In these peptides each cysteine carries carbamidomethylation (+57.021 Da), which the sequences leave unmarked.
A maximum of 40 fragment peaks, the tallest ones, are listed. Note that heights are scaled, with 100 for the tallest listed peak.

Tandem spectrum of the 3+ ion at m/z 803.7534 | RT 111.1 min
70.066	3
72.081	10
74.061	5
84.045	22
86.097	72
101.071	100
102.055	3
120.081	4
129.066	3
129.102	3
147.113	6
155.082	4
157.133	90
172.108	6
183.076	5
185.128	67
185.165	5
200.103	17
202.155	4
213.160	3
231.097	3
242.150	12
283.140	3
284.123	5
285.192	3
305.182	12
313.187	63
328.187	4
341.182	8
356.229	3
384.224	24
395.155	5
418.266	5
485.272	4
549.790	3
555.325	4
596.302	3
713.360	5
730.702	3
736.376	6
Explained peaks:
y1^2+	74.061
Imm-E-H2O	84.045
Imm-L/I	86.097
Imm-Q	101.071
Imm-E	102.055
y1-H2O	129.102
y1	147.113
a2	157.133
internal QA-CO	172.108
b2	185.128
internal QA	200.103
internal TE	231.097
internal LQ	242.150
a3	285.192
y3	305.182
b3	313.187
a4	356.229
b4	384.224
y4	418.266
b5	485.272
y10^2+	549.790
y5	555.325
b6-H2O	596.302
Proposed sequence: ALQATEDDIQLLLAAQCHLGTK 0.90
Formula: C103H173N29O35S
Calculated monoisotopic mass: 2408.2370 Da
Mass error: +0.6 ppm
Matched intensity: 87%
Bonds covered: 9 of 21
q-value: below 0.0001
From protein: Small ribosomal subunit protein uS2 (RPS0, J9VYP1)
Residues: 9-30
Organism: Cryptococcus neoformans
Precursor neutral mass: 2408.238 Da
Order not shown by the fragments: A1-L2, E6-L12, L13-C17, G20-T21

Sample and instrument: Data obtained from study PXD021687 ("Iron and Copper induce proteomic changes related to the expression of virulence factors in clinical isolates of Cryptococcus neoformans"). The origin of the sample is Cryptococcus neoformans VNI. Sample conditions: strain: clinical isolate 2807 (VNI); material: cytoplasmic protein extract of yeast cells; medium: minimal medium. Peptides were generated by digestion with trypsin. Instrument of acquisition: Q Exactive HF.